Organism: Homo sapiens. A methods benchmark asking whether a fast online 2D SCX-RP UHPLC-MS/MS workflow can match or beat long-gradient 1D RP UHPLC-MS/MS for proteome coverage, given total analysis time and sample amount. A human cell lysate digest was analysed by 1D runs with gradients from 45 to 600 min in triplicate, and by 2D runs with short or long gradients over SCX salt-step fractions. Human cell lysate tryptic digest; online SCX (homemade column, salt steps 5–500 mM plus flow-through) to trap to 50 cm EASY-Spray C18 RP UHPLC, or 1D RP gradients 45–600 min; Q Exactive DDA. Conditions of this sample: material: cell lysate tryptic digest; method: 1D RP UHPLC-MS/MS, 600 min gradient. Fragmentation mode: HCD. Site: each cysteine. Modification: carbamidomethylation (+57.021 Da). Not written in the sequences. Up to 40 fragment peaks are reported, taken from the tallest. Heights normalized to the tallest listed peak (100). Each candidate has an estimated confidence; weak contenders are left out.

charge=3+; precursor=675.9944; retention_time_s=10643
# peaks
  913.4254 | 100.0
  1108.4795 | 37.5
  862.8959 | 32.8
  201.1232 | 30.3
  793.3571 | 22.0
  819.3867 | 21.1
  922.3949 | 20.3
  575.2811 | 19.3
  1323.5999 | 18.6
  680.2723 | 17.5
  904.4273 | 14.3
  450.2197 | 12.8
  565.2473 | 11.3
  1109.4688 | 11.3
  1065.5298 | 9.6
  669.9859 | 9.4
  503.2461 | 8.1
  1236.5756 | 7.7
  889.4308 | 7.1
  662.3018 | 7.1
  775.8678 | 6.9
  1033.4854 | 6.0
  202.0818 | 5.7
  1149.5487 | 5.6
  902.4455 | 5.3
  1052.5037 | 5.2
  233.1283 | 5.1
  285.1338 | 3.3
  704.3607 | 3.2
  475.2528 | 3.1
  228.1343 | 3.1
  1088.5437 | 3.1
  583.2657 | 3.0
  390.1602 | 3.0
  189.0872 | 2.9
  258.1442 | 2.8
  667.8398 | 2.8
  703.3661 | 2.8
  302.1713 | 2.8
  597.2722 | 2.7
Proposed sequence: SLTSSNISKWELDDSSEK
Match probability: 99%
Modified residues: none
Theoretical neutral mass: 2024.9538 Da
Error: +3.7 ppm
Share of listed intensity explained: 79%
Backbone bonds with an ion: 12 of 17
Stretches of unproven order: S1-L2, N6-I7, S15-K18
Interpreted peaks: 913.4254 y16^2+, 1108.4795 y9, 862.8959 y15^2+, 201.1232 b2, 793.3571 y7, 819.3867 y14^2+, 922.3949 y8, 1323.5999 y11, 680.2723 y6, 904.4273 y16-18^2+, 450.2197 y4, 565.2473 y5, 669.9859 precursor-18^3+, 1236.5756 y10, 662.3018 y11^2+, 775.8678 y13^2+, 202.0818 int SN, 228.1343 int NI, 390.1602 int TSSN, 189.0872 int TS, 258.1442 y2-18, 703.3661 b7, 302.1713 b3